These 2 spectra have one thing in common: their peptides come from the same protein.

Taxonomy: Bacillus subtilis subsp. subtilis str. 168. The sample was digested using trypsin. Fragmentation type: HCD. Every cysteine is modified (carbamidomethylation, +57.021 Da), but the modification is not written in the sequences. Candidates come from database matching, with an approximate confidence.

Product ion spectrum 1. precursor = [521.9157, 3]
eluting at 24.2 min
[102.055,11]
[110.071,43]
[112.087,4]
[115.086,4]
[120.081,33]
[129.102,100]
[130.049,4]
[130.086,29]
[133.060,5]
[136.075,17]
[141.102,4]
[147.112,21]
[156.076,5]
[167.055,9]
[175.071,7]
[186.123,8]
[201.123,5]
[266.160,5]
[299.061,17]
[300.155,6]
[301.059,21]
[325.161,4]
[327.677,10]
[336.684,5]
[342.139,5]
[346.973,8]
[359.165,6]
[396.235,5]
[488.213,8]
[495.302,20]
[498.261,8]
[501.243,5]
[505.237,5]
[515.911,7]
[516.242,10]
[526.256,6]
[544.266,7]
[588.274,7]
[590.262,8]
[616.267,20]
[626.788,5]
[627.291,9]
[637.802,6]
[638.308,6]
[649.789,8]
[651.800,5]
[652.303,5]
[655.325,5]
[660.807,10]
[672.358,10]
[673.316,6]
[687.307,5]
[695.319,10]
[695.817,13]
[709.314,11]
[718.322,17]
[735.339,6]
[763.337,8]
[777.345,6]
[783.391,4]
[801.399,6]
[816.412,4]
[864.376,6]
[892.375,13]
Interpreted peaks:
147.112: y1 +K
672.358: y5
336.684: y5^2
801.399: y6 +E
359.165: b3 +DSR
488.213: b4 +E
616.267: b5 +Q
763.337: b6 +F
892.375: b7 +E
590.262: b9^2 +MR
709.314: b11^2 +TH
129.102: y1-18
130.086: y1-17
266.160: y2-18
655.325: y5-17
327.677: y5-18^2
783.391: y6-18
342.139: b3-17
175.071: a2
588.274: a5
735.339: a6
864.376: a7
515.911: precursor-18^3
516.242: precursor-17^3
501.243: internal SREQ
526.256: internal MRTH
102.055: imm(E)
110.071: imm(H)
112.087: imm(R-17)
120.081: imm(F)
Proposed sequence: DSREQFEMRTHK, 0.99

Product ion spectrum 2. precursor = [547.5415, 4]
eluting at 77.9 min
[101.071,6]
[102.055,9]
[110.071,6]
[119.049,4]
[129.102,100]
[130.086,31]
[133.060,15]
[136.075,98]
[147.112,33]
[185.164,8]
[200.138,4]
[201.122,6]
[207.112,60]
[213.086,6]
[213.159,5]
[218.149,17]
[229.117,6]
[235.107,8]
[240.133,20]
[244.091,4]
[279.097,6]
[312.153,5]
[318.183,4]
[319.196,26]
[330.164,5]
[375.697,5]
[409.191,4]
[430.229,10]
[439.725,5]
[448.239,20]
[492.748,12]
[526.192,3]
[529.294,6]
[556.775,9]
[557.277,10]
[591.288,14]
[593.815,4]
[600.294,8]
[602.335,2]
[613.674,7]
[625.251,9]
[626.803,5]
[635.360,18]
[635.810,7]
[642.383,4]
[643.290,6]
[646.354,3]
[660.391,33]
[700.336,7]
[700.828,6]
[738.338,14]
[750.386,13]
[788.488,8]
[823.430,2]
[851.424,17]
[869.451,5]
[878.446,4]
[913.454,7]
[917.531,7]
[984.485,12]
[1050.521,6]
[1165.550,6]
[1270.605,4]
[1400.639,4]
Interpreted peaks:
147.112: y1 +K
218.149: y2 +A
319.196: y3 +T
448.239: y4 +E
660.391: y6 +IV
788.488: y7 +K
917.531: y8 +E
602.335: y11^2 +QSA
235.107: b2 +AY
643.290: b5 +DHR
869.451: b7 +IL
984.485: b8 +D
492.748: b8^2
556.775: b9^2 +Q
600.294: b10^2 +S
1270.605: b11 +A
635.810: b11^2
700.336: b12^2 +E
129.102: y1-18
130.086: y1-17
200.138: y2-18
201.122: y2-17
430.229: y4-18
529.294: y5-18
642.383: y6-18
593.815: y11-17^2
591.288: b10-18^2
626.803: b11-18^2
207.112: a2
185.164: internal IV-28
213.159: internal IV
229.117: internal LD
244.091: internal DQ
279.097: internal YD
312.153: internal VET-18
330.164: internal VET
409.191: internal DHR
101.071: imm(Q)
102.055: imm(E)
110.071: imm(H)
136.075: imm(Y)
557.277: b9^2 isotope
Proposed sequence: AYDHRILDQSAEKIVETAK, 0.99

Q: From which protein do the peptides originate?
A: Small ribosomal subunit protein uS10 (rpsJ, P21471).

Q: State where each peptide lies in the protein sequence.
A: AYDHRILDQSAEKIVETAK (12-30), DSREQFEMRTHK (60-71).

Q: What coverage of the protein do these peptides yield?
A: Residues covered: 31; residues in the protein: 102; coverage: 30%.